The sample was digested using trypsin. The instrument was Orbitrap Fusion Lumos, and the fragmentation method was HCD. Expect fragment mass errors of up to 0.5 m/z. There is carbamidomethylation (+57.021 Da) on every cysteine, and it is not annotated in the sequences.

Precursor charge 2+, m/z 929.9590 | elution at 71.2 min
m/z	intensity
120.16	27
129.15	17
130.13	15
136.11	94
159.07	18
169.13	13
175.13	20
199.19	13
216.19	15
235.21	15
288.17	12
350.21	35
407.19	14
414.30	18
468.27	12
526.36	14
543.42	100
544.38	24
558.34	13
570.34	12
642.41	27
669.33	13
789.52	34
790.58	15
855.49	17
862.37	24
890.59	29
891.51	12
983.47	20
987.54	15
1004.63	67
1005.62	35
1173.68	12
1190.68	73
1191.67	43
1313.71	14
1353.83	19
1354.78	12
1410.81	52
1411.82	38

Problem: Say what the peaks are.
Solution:
y5 543.42
Y immonium 136.11
y10 1190.68
y9 1004.63
y12 1410.81
y10 M+1 1191.67
y12 M+1 1411.82
y9 M+1 1005.62
b3 350.21
y7 789.52
y8 890.59
y6 642.41
F immonium 120.16
y5 M+1 544.38
y1 175.13
y11 1353.83
b7 855.49
y9-NH3 987.54
y7 M+1 790.58
y5-NH3 526.36
b2-H2O 169.13
b6 669.33
y2 288.17
y11 M+1 1354.78
y10-NH3 1173.68
y8 M+1 891.51

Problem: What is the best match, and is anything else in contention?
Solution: ADYVGYWNTFVPSALR - near certain

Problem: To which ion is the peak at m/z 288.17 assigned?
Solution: m/z 288.17 = y2; the last 2 residues (LR), charge 1+.

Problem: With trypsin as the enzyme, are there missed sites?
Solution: Missed cleavages: none.